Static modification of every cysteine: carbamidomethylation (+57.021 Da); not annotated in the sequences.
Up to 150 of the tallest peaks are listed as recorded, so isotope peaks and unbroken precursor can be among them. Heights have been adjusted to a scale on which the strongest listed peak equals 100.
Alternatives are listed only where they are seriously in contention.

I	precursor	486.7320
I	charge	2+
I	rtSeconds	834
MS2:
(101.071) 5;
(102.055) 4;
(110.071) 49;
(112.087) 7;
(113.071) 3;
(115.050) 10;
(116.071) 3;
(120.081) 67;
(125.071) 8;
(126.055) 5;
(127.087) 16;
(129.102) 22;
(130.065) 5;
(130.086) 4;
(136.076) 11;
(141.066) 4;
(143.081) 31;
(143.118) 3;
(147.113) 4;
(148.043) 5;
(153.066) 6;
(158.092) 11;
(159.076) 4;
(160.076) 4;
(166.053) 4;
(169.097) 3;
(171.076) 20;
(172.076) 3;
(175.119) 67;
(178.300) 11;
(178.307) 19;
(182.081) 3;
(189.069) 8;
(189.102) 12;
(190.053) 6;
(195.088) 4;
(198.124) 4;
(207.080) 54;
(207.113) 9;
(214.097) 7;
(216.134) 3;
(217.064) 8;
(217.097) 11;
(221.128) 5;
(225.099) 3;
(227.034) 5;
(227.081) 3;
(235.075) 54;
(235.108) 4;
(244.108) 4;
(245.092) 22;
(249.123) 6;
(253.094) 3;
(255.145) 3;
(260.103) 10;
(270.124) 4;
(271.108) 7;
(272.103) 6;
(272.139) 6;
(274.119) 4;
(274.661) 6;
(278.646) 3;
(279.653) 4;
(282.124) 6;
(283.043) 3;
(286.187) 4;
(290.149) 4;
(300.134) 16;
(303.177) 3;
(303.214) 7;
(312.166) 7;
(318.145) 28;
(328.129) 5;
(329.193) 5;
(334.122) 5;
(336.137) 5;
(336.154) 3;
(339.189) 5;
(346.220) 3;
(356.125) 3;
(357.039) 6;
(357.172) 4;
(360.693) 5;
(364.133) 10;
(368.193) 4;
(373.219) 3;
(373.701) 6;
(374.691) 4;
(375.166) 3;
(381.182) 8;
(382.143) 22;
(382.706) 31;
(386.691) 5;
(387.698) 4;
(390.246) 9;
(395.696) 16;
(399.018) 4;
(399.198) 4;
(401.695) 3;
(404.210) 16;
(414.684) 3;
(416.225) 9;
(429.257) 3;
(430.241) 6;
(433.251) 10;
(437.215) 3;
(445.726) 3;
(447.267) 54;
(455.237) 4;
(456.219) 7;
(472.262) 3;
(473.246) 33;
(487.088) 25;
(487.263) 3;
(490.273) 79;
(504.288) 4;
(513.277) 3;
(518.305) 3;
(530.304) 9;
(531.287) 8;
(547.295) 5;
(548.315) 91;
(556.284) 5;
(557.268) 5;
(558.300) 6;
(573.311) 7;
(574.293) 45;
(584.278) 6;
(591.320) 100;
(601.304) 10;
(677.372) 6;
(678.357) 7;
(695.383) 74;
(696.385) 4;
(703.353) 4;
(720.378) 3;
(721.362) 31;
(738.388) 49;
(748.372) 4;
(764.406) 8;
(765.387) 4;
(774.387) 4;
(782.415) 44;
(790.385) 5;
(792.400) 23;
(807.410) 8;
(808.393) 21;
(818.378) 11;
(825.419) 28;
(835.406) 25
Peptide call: M[Oxidation]SFTGSK[Carbamyl]R [more likely than not, 70%] or another sequence or form [less likely, 30%]
Neutral mass: 971.449 Da
Marked peaks: 175.119 y1; 346.220 y2; 433.251 y3; 490.273 y4; 591.320 y5; 738.388 y6; 825.419 y7; 235.075 b2; 382.143 b3; 158.092 y1-NH3; 329.193 y2-NH3; 416.225 y3-NH3; 472.262 y4-H2O; 473.246 y4-NH3; 573.311 y5-H2O; 574.293 y5-NH3; 720.378 y6-H2O; 721.362 y6-NH3; 360.693 y6-H2O²⁺; 807.410 y7-H2O; 808.393 y7-NH3; 404.210 y7-H2O²⁺; 171.076 b2-CH4SO; 217.064 b2-H2O; 318.145 b3-CH4SO; 364.133 b3-H2O; 207.080 a2; 141.066 int(TG-H2O); 159.076 int(TG); 207.113 int(SF-CO); 217.097 int(SF-H2O); 221.128 int(FT-CO); 235.108 int(SF); 249.123 int(FT); 336.154 int(SFT); 112.087 immonium R-NH3; 120.081 immonium F

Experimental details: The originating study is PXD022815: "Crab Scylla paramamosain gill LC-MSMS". Biological source: Scylla paramamosain. Peptides were produced with trypsin as the protease. Instrument and fragmentation method: Orbitrap Fusion Lumos, HCD.